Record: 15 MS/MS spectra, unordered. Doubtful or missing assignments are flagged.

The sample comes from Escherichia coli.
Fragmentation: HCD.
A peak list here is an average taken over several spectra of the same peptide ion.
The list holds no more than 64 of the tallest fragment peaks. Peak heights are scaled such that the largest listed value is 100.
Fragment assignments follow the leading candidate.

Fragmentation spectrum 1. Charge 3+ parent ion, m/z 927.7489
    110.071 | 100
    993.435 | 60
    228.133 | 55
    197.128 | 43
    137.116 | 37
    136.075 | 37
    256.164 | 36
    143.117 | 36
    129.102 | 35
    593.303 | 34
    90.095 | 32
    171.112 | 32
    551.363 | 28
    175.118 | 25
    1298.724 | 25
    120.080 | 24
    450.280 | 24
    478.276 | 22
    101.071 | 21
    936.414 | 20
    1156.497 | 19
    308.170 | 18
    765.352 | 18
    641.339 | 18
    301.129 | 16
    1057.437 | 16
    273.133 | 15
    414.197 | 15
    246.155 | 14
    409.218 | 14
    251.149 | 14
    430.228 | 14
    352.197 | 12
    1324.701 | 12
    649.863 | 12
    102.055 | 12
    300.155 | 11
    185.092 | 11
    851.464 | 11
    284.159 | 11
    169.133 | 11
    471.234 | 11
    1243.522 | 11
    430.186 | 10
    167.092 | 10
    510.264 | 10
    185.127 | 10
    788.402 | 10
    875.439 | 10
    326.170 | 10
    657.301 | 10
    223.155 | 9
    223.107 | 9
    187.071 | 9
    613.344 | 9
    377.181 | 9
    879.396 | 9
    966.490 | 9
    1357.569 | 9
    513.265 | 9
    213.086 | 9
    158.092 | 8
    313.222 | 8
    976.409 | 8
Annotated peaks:
E immonium	102.055
H immonium	110.071
F immonium	120.080
Y immonium	136.075
a2	143.117
y1-NH3	158.092
b2	171.112
y1	175.118
b3	228.133
y2	246.155
int GLH	308.170
y3	409.218
a5	450.280
int GLHY	471.234
b5	478.276
y4	510.264
y5-CH4SO	593.303
a6	613.344
b6	641.339
y5	657.301
y7-CH4SO	765.352
b7	788.402
b8	875.439
y8-CH4SO	879.396
y9-CH4SO	936.414
y10-CH4SO	993.435
y10	1057.437
y11-CH4SO	1156.497
y12-CH4SO	1243.522
y13-CH4SO	1357.569
Candidate peptides: {"AVGLHYFSKGNGENSYGGNGDM[+15.9949]TYAR": "probable, 90%"}
Calculated monoisotopic mass: 2780.2249 Da
Cleavages seen: 12 of 25
Residues the ladder does not order: A1-V2, L4-H5, K9-Y16, G17-D21

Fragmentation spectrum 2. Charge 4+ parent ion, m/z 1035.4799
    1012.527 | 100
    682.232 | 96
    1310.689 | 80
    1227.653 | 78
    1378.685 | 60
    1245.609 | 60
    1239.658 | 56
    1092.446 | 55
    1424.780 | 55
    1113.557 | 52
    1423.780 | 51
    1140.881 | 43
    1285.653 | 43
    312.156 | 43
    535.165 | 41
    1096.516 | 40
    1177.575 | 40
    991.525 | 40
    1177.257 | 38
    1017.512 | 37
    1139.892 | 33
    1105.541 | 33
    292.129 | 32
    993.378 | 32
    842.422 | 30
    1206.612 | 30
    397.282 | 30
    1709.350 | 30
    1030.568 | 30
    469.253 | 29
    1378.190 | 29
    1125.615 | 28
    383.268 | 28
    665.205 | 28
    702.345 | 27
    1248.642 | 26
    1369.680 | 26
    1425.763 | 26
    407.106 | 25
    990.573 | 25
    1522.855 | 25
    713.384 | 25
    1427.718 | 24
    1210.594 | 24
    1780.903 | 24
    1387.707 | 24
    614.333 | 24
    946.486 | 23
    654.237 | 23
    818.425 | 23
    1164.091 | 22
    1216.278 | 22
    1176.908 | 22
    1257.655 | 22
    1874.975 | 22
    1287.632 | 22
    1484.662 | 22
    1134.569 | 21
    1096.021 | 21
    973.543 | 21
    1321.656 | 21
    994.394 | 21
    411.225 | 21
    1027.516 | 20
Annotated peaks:
int YQ	292.129
int PVD	312.156
b3	407.106
int PVDV	411.225
y4	469.253
b4	535.165
a5	654.237
b5-NH3	665.205
b5	682.232
int PVDVYQ	702.345
y6	713.384
y7	842.422
y18^2	991.525
b8	993.378
b8 iso1	994.394
y9	1012.527
b9	1092.446
y20-NH3^2	1105.541
y10	1125.615
y11	1239.658
y23-H2O^2	1248.642
y12	1310.689
y25^2	1321.656
y27-H2O^2	1369.680
y27^2	1378.685
y13	1423.780
y13 iso1	1424.780
y13 iso2	1425.763
y14	1522.855
Candidate peptides: {"C[+57.0215]MDQFPVDVYQGGAGTSVNMN[+0.9840]TNEVLANIGLELMGHQK": "uncertain, 40%", "C[+57.0215]MDQFPVDVYQGGAGTSVNMNTN[+0.9840]EVLANIGLELMGHQK": "outside chance, 30%", "C[+57.0215]MDQFPVDVYQGGAGTSVN[+0.9840]MNTNEVLANIGLELMGHQK": "outside chance, 15%"}
The peaks do not settle the modification site.

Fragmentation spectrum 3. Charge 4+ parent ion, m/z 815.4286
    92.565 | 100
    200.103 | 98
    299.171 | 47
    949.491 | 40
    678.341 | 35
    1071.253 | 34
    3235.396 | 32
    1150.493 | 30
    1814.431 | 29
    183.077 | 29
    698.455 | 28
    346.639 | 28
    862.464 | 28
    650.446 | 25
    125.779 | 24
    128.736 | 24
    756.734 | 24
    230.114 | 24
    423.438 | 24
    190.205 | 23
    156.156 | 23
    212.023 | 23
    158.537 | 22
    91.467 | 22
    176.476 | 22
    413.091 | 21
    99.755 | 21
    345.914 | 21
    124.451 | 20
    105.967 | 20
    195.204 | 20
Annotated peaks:
b2-NH3	183.077
b2	200.103
b3	299.171
y6	678.341
y8	862.464
y9	949.491
Candidate peptides: {"AQVINTN[+0.9840]SLSLITQNNINKNQSALSSSIER": "outside chance, 10%", "AQVIN[+0.9840]TNSLSLITQNNINKNQSALSSSIER": "outside chance, 10%", "AQVINTNSLSLITQNNIN[+0.9840]KNQSALSSSIER": "outside chance, 10%", "AQVINTNSLSLITQN[+0.9840]NINKNQSALSSSIER": "outside chance, 10%"}
The peaks do not settle the modification site.

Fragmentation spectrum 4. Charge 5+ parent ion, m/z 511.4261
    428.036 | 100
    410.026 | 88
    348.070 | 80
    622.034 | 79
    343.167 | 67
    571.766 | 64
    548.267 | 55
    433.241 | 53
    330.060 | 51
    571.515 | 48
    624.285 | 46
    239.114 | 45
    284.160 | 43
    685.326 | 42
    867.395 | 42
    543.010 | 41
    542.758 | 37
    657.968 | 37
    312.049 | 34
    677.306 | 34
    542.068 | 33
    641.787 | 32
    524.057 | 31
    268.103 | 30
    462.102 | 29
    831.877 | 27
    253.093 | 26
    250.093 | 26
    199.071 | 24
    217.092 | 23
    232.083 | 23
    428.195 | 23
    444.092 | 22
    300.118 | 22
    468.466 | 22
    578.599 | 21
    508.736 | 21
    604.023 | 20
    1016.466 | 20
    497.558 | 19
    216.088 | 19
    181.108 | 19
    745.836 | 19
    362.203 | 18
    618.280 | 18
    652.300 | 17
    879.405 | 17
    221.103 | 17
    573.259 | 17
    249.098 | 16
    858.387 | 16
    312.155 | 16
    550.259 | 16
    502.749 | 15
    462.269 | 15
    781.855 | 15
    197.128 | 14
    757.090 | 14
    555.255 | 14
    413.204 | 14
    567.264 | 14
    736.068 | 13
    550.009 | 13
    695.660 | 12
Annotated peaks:
y7^2	343.167
y4	362.203
y12^3	428.195
y5	433.241
y14^3	497.558
y10^2	508.736
y6	548.267
y11^2	573.259
y17^3	578.599
y18^3	624.285
y12^2	641.787
y19^3	657.968
y13^2	677.306
y7	685.326
y20^3	695.660
y14^2	745.836
y16^2	831.877
y17-H2O^2	858.387
y17^2	867.395
y9	879.405
y10	1016.466
Candidate peptides: {"ATDT[+79.9663]LTHATAHAHEHGHHDAGGTK": "uncertain, 45%", "AT[+79.9663]DTLTHATAHAHEHGHHDAGGTK": "outside chance, 35%", "ATDTLT[+79.9663]HATAHAHEHGHHDAGGTK": "outside chance, 15%"}
The peaks do not settle the modification site.

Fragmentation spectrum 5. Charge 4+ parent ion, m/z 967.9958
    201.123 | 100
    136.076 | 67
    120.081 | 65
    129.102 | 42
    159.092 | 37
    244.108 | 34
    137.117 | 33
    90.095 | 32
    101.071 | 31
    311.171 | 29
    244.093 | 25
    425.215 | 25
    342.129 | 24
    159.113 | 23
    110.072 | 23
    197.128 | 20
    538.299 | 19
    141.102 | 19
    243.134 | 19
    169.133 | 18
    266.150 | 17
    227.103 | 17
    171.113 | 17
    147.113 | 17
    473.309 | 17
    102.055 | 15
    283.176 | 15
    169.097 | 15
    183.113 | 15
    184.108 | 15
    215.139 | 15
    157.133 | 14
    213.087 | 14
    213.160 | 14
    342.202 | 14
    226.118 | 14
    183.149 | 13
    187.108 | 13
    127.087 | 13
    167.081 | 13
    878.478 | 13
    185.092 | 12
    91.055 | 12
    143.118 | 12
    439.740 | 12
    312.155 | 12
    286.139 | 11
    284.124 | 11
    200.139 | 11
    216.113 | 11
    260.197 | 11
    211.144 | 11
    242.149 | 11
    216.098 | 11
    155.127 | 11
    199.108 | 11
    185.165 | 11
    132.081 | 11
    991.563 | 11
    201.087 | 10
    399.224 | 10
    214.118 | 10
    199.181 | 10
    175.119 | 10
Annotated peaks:
Q immonium	101.071
E immonium	102.055
H immonium	110.072
y1-H2O	129.102
y1	147.113
W immonium	159.092
a2	201.123
y5^2	266.150
y6-NH3^2	286.139
b3	342.202
b4	399.224
Candidate peptides: {"DLIGWIDQPSVELSN[+0.9840]ALM[+15.9949]HHPDINLILATGGPGMVK": "outside chance, 20%", "DLIGWIDQPSVELSNALMHHPDIN[+0.9840]LILATGGPGM[+15.9949]VK": "outside chance, 20%", "DLIGWIDQPSVELSN[+0.9840]ALMHHPDINLILATGGPGM[+15.9949]VK": "outside chance, 15%"}
The peaks do not settle the modification site.

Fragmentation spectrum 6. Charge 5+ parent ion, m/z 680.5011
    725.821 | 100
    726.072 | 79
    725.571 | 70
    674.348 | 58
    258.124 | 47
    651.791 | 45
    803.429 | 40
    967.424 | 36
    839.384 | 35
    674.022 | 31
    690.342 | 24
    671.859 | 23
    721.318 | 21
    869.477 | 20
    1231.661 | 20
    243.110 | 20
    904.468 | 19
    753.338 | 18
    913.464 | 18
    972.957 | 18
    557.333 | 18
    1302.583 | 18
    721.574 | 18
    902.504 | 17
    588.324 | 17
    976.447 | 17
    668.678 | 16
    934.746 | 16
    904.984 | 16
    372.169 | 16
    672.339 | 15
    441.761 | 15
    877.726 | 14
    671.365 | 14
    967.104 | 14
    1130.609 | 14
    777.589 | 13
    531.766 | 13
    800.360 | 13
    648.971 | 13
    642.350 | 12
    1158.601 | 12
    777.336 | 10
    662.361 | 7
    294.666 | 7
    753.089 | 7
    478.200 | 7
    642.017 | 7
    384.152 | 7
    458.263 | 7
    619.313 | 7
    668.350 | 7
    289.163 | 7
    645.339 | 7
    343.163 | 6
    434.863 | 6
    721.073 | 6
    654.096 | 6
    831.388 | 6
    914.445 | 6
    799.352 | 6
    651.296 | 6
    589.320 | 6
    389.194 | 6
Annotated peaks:
b2	258.124
y3	289.163
y6^2	294.666
b3	372.169
int PGNN[+0.9840]	384.152
y14^3	434.863
y6	588.324
y6 iso1	589.320
y20^3	648.971
y14^2	651.791
y18^2	831.388
y25^3	839.384
y26^3	877.726
y28^3	934.746
y29^3	967.104
y29^3 iso1	967.424
y20^2	972.957
y10	976.447
y14	1302.583
Candidate peptides: {"AWNQPGNN[+0.9840]GQDRDPWGSSKPGGN[+0.9840]SEGN[+0.9840]GNKGGR": "favoured, 70%", "AWNQPGN[+0.9840]NGQDRDPWGSSKPGGN[+0.9840]SEGN[+0.9840]GNKGGR": "outside chance, 15%"}
The peaks do not settle the modification site.

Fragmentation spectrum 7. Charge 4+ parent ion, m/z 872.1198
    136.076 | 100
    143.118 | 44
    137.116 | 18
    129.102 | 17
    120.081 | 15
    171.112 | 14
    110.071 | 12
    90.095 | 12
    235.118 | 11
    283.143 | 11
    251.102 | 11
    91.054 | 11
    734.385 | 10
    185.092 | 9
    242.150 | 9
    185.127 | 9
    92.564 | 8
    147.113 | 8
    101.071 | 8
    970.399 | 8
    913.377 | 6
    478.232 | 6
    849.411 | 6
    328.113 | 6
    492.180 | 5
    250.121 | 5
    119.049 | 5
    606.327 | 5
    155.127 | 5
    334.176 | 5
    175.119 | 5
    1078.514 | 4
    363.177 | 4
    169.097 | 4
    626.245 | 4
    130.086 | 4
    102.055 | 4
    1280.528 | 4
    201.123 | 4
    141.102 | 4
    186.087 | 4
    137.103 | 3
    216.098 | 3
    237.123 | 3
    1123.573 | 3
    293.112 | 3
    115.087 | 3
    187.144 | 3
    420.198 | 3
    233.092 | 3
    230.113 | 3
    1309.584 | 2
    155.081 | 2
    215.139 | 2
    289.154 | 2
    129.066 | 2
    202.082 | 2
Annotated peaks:
Q immonium	101.071
E immonium	102.055
H immonium	110.071
F immonium	120.081
int GA	129.066
y1-H2O	129.102
y1-NH3	130.086
Y immonium	136.076
a2	143.118
y1	147.113
b2	171.112
int TQ	230.113
y2-NH3	233.092
int PH	235.118
y2	250.121
int YE	293.112
int DPD	328.113
b3	334.176
int PHQ	363.177
y4	478.232
y5	606.327
y7	734.385
y8	849.411
y10	1078.514
y12	1309.584
Candidate peptides: {"AVYFPHQASN[+0.9840]YDPDYDYEC[+57.0215]ATQDGAKDLCK": "probable, 90%"}
Calculated monoisotopic mass: 3484.4500 Da
Cleavages seen: 10 of 29
Residues the ladder does not order: A1-V2, F4-E18, C19-A20, T21-Q22, G24-A25, D27-L28

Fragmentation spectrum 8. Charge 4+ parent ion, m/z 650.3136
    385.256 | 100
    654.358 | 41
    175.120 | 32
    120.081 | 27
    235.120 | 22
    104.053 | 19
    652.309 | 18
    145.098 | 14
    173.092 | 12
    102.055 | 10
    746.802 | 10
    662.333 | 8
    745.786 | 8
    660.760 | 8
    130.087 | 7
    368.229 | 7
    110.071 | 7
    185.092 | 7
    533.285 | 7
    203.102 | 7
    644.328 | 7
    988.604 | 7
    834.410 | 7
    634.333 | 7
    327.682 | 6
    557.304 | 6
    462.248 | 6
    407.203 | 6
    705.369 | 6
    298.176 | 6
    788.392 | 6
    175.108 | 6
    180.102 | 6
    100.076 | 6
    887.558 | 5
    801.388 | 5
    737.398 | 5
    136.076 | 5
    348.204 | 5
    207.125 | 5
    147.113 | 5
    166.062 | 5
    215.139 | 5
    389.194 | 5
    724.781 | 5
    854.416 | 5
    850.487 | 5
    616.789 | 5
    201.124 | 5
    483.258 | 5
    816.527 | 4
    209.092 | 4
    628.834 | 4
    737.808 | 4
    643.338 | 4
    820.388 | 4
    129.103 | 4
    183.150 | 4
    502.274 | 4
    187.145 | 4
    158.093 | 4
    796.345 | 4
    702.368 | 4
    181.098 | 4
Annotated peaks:
E immonium	102.055
M immonium	104.053
H immonium	110.071
F immonium	120.081
a2	145.098
y1-NH3	158.093
b2	173.092
y1	175.120
int PH-CO	207.125
int PH	235.120
y6^2	327.682
int PHI	348.204
y3-NH3	368.229
y3	385.256
b4-H2O	389.194
b4	407.203
int PHIN	462.248
y4-NH3	483.258
b5-H2O	502.274
int PHINA	533.285
y5	557.304
b6	634.333
y6	654.358
int PHINAE	662.333
b7	705.369
y7-CH4SO	737.398
y7	801.388
b8	834.410
y8-CH4SO	850.487
Candidate peptides: {"ATPHINAEM[+15.9949]GDFADVVLM[+15.9949]PGDPLR": "probable, 90%"}
Calculated monoisotopic mass: 2597.2254 Da
Cleavages seen: 10 of 23
Residues the ladder does not order: A1-T2, P3-H4, I5-N6, M9-L17, G20-D21, P22-L23

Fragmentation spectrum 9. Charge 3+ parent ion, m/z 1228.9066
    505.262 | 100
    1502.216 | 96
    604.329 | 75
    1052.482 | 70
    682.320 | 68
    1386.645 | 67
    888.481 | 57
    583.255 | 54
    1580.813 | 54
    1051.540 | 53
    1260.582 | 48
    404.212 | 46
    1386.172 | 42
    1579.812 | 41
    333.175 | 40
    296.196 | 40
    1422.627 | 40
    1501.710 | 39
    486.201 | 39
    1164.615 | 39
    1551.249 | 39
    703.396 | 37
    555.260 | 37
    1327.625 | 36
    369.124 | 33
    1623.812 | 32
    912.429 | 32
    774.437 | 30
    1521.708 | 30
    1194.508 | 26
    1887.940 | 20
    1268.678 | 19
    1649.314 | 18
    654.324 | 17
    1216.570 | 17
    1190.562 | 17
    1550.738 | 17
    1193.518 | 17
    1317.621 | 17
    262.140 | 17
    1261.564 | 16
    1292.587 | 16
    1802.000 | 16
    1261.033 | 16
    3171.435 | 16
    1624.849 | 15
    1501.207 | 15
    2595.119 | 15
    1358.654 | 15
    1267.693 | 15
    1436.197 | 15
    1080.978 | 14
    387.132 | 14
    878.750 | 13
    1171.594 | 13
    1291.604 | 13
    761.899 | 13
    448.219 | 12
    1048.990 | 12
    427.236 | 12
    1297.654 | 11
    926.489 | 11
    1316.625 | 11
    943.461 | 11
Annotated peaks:
y2	262.140
int PVV	296.196
y3	333.175
b3-H2O	369.124
b3	387.132
y4	404.212
int PVVM	427.236
y5	505.262
a5	555.260
b5	583.255
y6	604.329
a6	654.324
b6	682.320
y7	703.396
y8	774.437
b8	912.429
b20^2	1052.482
b21^2	1080.978
b23-NH3^2	1194.508
b12	1327.625
y29^2	1502.216
Candidate peptides: {"C[+39.9949]DKPVVMVGAMRPSTSMSADGPFN[+0.9840]LYN[+0.9840]AVVTAADK": "probable, 90%"}
Calculated monoisotopic mass: 3683.6980 Da
Cleavages seen: 14 of 34
Residues the ladder does not order: C1-K3, P4-V5, M7-V8, G9-R12, P13-D20, P22-N27, D34-K35

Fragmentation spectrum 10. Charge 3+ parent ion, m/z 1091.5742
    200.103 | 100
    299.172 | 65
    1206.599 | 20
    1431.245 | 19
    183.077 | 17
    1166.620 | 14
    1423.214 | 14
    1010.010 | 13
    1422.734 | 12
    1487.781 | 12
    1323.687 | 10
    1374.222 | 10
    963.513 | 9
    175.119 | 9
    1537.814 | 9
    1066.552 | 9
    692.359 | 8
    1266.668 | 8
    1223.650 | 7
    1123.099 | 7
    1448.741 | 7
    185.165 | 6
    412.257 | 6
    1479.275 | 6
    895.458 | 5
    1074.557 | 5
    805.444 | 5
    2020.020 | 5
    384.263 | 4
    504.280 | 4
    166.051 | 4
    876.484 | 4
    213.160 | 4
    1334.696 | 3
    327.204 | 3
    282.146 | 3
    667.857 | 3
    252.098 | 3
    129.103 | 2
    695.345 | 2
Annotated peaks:
y1	175.119
b2-NH3	183.077
int VI-CO	185.165
b2	200.103
int VI	213.160
b3-NH3	282.146
b3	299.172
int VIN	327.204
a4	384.263
b4	412.257
y4	504.280
y12^2	667.857
y6	692.359
y7	805.444
y8	876.484
y16^2	895.458
y9	963.513
y18^2	1010.010
y19^2	1066.552
y10-NH3	1074.557
y20^2	1123.099
y21^2	1166.620
y11	1206.599
y23^2	1266.668
y24^2	1323.687
y12	1334.696
y25^2	1374.222
y26-NH3^2	1422.734
y26-NH3^2 iso1	1423.214
y26^2	1431.245
y13	1448.741
y27-NH3^2	1479.275
y27^2	1487.781
Candidate peptides: {"AQVINTNSLSLITQNNINKN[+0.9840]QSALSTSIER": "secure, 98%"}
Calculated monoisotopic mass: 3271.7008 Da
Cleavages seen: 20 of 29
Residues the ladder does not order: A1-Q2, S8-L9, T13-Q14, N15-I17, N20-Q21, S25-T26, S27-E29

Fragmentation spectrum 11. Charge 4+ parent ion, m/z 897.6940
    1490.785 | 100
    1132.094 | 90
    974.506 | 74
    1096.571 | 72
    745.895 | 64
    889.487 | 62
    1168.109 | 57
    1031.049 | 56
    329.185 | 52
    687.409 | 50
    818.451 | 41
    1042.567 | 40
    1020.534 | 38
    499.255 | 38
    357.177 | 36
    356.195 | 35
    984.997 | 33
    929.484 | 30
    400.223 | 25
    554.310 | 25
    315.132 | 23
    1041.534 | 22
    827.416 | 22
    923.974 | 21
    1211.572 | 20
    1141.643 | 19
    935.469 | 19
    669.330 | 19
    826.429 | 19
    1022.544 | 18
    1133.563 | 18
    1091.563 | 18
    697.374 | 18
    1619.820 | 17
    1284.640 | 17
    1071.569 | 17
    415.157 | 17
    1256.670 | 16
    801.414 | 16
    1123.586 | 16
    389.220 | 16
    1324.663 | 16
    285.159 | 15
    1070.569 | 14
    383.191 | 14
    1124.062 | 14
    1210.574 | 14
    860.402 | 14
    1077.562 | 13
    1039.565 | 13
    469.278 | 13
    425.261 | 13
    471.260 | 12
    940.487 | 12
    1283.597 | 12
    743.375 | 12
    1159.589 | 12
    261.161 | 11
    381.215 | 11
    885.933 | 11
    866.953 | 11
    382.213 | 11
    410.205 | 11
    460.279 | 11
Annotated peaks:
int GAVE	357.177
y4	460.279
y7	687.409
y8-NH3	801.414
y8	818.451
b7	860.402
b16^2	885.933
y9	889.487
b17^2	935.469
b18^2	984.997
y10	1020.534
b19^2	1041.534
y11	1091.563
b24^2	1284.640
Candidate peptides: {"DKMDAWLSGPNANKIEVVIAN[+0.9840]NDAMAMGAVEALK": "uncertain, 45%", "DKMDAWLSGPNANKIEVVIANN[+0.9840]DAMAMGAVEALK": "uncertain, 40%"}
The peaks do not settle the modification site.

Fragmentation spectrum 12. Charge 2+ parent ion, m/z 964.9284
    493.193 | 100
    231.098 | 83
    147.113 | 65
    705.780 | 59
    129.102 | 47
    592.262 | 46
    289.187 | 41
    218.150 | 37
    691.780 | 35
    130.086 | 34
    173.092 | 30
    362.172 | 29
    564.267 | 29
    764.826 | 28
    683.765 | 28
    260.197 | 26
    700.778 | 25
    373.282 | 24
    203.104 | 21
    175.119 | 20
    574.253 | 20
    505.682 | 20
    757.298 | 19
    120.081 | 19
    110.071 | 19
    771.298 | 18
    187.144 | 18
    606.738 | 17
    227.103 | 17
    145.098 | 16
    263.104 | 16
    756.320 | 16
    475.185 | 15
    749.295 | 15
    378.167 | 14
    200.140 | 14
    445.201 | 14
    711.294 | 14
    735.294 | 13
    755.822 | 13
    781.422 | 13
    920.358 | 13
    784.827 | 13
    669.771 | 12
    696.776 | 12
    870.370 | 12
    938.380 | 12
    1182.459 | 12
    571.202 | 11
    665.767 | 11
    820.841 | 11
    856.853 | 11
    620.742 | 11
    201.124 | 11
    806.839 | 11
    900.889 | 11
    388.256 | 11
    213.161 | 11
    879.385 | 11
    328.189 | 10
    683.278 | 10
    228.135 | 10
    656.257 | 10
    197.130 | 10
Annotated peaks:
y1-H2O	129.102
y1-NH3	130.086
a2	145.098
y1	147.113
b2	173.092
y2-H2O	200.140
y2-NH3	201.124
y2	218.150
y3	289.187
y4	388.256
y11-NH3^2	606.738
y14-H2O^2	755.822
y14-NH3^2	756.320
y14^2	764.826
y8	870.370
Candidate peptides: {"ATIDGLENMNSPEMVAAK + a potassium ion in place of a proton (+37.956 Da) (site open)": "probable, 90%"}

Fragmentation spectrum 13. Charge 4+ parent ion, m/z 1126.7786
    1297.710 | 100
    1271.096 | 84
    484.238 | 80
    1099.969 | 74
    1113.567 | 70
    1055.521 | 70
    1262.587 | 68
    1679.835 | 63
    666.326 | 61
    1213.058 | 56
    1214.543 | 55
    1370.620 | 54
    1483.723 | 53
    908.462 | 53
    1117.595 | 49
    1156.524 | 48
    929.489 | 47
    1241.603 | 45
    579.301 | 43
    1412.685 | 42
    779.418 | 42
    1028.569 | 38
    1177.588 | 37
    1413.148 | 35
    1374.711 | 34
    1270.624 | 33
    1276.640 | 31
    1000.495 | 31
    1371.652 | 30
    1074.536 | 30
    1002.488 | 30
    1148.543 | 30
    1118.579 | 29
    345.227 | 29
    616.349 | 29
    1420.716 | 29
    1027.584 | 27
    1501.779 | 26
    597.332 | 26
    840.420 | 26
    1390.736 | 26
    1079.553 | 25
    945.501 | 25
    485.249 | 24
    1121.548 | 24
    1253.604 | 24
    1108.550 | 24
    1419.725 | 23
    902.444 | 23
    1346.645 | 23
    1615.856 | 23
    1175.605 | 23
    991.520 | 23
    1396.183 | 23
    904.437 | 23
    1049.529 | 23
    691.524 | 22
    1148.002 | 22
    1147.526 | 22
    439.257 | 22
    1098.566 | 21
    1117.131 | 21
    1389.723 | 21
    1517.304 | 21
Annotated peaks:
y3	345.227
int PVLE	439.257
int PSELG	484.238
int PSELG iso1	485.249
y5	579.301
y6	666.326
y7	779.418
y15^2	840.420
y8	908.462
y9-CH4SO	991.520
y9	1055.521
b21^2	1099.969
y10-H2O	1108.550
b22-H2O^2	1147.526
b22-NH3^2	1148.002
b22^2	1156.524
y11-CH4SO	1177.588
b23^2	1213.058
y11	1241.603
b24-H2O^2	1253.604
b24^2	1262.587
y35^3	1276.640
b25-H2O^2	1346.645
y12	1370.620
b26^2	1413.148
y13-CH4SO	1419.725
y13-CH4SO iso1	1420.716
y13	1483.723
y15-CH4SO	1615.856
y15	1679.835
Candidate peptides: {"APDYDDWSTPSELGHAGLNGDILVWN[+0.9840]PVLEDAFELSSM[+15.9949]GIR": "favoured, 75%", "APDYDDWSTPSELGHAGLN[+0.9840]GDILVWNPVLEDAFELSSM[+15.9949]GIR": "outside chance, 15%"}
The peaks do not settle the modification site.

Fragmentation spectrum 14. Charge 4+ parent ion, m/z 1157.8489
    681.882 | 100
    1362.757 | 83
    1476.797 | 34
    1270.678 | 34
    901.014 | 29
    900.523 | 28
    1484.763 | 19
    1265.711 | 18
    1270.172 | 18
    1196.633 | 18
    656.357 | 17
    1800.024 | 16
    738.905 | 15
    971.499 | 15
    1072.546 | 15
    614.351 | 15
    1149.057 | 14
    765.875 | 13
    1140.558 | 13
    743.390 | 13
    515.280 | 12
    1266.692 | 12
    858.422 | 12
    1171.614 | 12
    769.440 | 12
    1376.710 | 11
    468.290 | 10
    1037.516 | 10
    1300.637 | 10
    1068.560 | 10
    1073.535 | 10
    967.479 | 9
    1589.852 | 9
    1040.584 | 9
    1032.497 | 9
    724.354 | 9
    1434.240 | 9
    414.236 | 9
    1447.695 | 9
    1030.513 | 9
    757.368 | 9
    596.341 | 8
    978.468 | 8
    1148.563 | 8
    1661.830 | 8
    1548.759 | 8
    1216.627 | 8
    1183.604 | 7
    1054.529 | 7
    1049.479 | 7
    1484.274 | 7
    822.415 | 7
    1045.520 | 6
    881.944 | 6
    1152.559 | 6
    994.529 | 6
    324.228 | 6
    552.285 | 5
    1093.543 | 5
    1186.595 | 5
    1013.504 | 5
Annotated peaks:
int PII	324.228
b4	414.236
y4	468.290
b5	515.280
b6-H2O	596.341
b6	614.351
y6	656.357
y13^2	681.882
b14^2	724.354
y14^2	738.905
b7	743.390
b15-H2O^2	765.875
y7	769.440
b16-H2O^2	822.415
b8	858.422
b17^2	881.944
y17^2	900.523
y17^2 iso1	901.014
b19^2	967.479
b9	971.499
y10	1040.584
b21^2	1045.520
b10-H2O	1054.529
b10	1072.546
b10 iso1	1073.535
b12	1186.595
y23^2	1196.633
y12	1265.711
y24^2	1270.172
y24^2 iso1	1270.678
b13	1300.637
y13	1362.757
y27^2	1376.710
b14	1447.695
y14	1476.797
y29^2	1484.274
y29^2 iso1	1484.763
b15	1548.759
y15	1589.852
b16	1661.830
y17	1800.024
Candidate peptides: {"DGKLTVEDLTGGNFTITNGGVFGSLM[+15.9949]STPIINPPQSAILGMHAIK": "secure, 99%"}
Calculated monoisotopic mass: 4627.3666 Da
Cleavages seen: 26 of 44
Residues the ladder does not order: D1-L4, G20-V21, G23-T28, P29-I30, P34-Q35, S36-I38, G40-M41, H42-K45

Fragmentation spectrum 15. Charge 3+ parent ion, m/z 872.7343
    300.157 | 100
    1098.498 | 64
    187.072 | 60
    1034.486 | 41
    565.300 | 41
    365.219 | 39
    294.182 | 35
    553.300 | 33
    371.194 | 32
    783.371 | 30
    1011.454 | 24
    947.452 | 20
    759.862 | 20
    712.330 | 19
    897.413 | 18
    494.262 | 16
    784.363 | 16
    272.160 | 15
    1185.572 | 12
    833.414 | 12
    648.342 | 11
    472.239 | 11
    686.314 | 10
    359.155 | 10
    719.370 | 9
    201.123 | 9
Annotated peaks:
b2	187.072
int TV	201.123
a3	272.160
y2	294.182
b3	300.157
y3	365.219
b4	371.194
b5	472.239
y4	494.262
b6-H2O	553.300
y5	565.300
y6-CH4SO	648.342
b13^2	686.314
y6	712.330
y7-CH4SO	719.370
b14^2	759.862
y7	783.371
y7 iso1	784.363
y8-CH4SO	833.414
y8	897.413
y9-CH4SO	947.452
y9	1011.454
y10-CH4SO	1034.486
y10	1098.498
b11	1185.572
Candidate peptides: {"DAIATVNKQEDAN[+0.9840]FSNNAM[+15.9949]AEAFK": "probable, 90%", "DAIATVN[+0.9840]KQEDANFSNNAM[+15.9949]AEAFK": "outside chance, 10%"}
The peaks do not settle the modification site.
Calculated monoisotopic mass: 2615.1810 Da
Cleavages seen: 15 of 23
Residues the ladder does not order: D1-A2, V6-D11, A12-N13, F23-K24